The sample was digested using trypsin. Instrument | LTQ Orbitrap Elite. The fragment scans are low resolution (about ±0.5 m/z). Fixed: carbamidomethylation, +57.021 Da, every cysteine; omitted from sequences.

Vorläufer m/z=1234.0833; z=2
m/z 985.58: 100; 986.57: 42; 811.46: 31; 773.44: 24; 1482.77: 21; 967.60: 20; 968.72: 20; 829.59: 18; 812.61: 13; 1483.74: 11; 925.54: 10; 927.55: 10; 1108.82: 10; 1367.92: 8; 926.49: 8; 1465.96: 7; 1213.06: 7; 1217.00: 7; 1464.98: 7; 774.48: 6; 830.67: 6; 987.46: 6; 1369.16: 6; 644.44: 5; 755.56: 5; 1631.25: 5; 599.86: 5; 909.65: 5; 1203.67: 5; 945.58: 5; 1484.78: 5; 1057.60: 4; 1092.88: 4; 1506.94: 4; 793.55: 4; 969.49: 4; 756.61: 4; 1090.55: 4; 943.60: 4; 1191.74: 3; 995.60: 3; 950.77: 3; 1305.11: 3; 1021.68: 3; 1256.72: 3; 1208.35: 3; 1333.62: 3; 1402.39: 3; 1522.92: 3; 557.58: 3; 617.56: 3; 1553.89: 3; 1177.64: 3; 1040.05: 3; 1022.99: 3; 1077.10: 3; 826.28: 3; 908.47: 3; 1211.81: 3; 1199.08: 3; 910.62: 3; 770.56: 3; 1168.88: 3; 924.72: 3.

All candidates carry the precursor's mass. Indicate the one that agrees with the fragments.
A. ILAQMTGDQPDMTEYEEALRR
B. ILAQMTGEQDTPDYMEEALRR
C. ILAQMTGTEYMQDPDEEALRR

C, sequence ILAQMTGTEYMQDPDEEALRR. Compare the matched b and y ions: 8 for A, 6 for B and 12 for C.

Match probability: 99%
Fragment ions: y8 = 985.58, y8 M+1 = 986.57, y6 = 773.44, b13 = 1482.77, y8-H2O = 967.60, b13 M+1 = 1483.74, b9-H2O = 927.55, b10 = 1108.82, y6 M+1 = 774.48, y5 = 644.44, y6-H2O = 755.56, b9 = 945.58, b10-H2O = 1090.55, y17²⁺ = 1021.68, y12 = 1522.92, b5 = 557.58, y20²⁺ = 1177.64